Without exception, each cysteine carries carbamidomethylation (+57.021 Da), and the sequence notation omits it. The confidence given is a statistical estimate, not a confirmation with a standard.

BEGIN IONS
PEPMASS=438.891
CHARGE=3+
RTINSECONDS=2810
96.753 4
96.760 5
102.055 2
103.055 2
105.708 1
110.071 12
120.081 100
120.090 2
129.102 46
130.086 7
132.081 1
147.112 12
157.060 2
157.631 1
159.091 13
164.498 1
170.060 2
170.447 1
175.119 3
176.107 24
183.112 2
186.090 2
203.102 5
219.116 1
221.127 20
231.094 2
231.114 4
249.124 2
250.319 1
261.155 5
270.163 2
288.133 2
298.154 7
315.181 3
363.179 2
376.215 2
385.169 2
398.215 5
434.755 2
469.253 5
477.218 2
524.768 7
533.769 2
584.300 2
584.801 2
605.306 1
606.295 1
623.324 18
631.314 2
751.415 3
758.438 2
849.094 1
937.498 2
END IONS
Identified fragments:
| m/z | ion |
|---|---|
| 120.081 | immonium F |
| 129.102 | y1-H2O |
| 221.127 | a2 |
| 623.324 | y5 |
| 159.091 | immonium W |
| 110.071 | immonium H |
| 147.112 | y1 |
| 524.768 | y8-H2O 2+ |
| 130.086 | y1-NH3 |
| 398.215 | y3 |
| 261.155 | y2 |
| 469.253 | y7 2+ |
| 231.114 | b2-H2O |
| 315.181 | int WK |
| 751.415 | y6 |
| 249.124 | b2 |
| 584.801 | y9 2+ iso1 |
| 584.300 | y9 2+ |
| 533.769 | y8 2+ |
| 937.498 | y7 |
| 102.055 | immonium E |
| 363.179 | int PQH |
| 376.215 | y6 2+ |
| 477.218 | int PQHN |
| 606.295 | y5-NH3 |
Leading candidate: FTEWKPQHNK
Confidence in the match: 99%
Bonds covered: 8 of 9 | Protein match: Myosin light chain kinase, smooth muscle (TRIADDRAFT_22755, B3RRX3) | Location: 729-738 | Neutral mass: 1313.651 Da | Stretches of unproven order: P6-Q7

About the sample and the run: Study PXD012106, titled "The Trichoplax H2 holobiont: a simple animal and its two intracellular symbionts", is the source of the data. This one is from Trichoplax sp. H2. Sample conditions: material: whole animals. Proteins were subjected to digestion with trypsin. The instrument was Q Exactive, and the fragmentation method was HCD.